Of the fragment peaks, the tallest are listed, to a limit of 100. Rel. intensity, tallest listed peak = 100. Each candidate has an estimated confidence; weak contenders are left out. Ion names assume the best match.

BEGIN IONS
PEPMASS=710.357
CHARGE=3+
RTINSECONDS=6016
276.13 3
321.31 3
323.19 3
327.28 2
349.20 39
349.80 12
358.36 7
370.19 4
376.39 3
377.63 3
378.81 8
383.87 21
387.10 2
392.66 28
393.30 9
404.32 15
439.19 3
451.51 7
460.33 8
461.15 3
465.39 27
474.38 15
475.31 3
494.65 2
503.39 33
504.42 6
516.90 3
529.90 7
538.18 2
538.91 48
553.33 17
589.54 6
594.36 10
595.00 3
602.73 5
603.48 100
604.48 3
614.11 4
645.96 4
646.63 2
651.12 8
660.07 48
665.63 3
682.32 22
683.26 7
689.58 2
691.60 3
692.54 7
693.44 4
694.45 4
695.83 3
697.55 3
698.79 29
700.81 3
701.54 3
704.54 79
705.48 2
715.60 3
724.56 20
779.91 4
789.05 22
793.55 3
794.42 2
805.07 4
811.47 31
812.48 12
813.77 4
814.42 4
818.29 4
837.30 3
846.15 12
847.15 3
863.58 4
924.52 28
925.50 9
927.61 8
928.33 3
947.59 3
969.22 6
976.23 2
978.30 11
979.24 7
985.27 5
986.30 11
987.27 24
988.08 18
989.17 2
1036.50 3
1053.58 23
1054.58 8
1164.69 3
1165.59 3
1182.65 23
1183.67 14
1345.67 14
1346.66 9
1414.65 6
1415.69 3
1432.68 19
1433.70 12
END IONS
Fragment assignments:
276.13: y2
553.33: y4
682.32: y5
811.47: y6
924.52: y7
1053.58: y8
1182.65: y9
1345.67: y10
1432.68: y11
863.58: y13^2
404.32: b1
503.39: b2
697.55: b3
349.20: b3^2
392.66: b4^2
947.59: b5
474.38: b5^2
538.91: b6^2
603.48: b7^2
660.07: b8^2
724.56: b9^2
789.05: b10^2
846.15: b11^2
927.61: b12^2
978.30: b13^2
1414.65: y11-18
594.36: b7-18^2
376.39: a1
704.54: parent-18^3
504.42: b2 13C
683.26: y5 13C
812.48: y6 13C
925.50: y7 13C
1054.58: y8 13C
1183.67: y9 13C
1346.66: y10 13C
1433.70: y11 13C
Peptide matches: {"[TMTpro]-VVH[Carbamidomethyl]SYEELEENYTR": "fairly high"}
Mods: a TMTpro tag on the N-terminus and carbamidomethylation on H3; Share of listed intensity explained: 68%; Protein match: Pyruvate carboxylase, mitochondrial (PC, P11498); Residues: 206-219; Protein's organism: Homo sapiens; Observed mass: 2128.049 Da

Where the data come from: Sample origin: Homo sapiens. Conditions of this sample: strain: HEK293A; material: cells; extract: streptavidin pulldown of biotinylated proteins; multiplexed conditions: Galphaq(Q209L)-TurboID, Galphaq(wild type)-TurboID, TurboID-CaaX control. The protein sample was treated with trypsin for digestion. Note that the data were acquired on Orbitrap Fusion with CID fragmentation. Fragments were measured at unit resolution, so match them within 0.5 m/z.